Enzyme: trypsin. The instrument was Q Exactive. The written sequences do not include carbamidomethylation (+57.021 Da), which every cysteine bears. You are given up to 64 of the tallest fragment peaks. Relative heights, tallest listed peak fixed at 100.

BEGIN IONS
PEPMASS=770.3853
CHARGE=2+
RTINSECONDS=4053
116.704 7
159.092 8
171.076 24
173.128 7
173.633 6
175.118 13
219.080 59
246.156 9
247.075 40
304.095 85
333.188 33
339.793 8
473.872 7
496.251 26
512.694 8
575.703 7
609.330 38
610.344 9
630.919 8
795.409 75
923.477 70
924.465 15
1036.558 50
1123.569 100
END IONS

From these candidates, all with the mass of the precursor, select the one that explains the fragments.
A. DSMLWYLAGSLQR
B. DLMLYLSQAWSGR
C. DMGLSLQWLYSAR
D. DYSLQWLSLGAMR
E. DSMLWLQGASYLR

Candidate C.

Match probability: 0.99
Fragment annotation: 159.092: imm W; 175.118: y1; 219.080: a2; 246.156: y2; 247.075: b2; 304.095: b3; 333.188: y3; 496.251: y4; 609.330: y5; 795.409: y6; 923.477: y7; 1036.558: y8; 1123.569: y9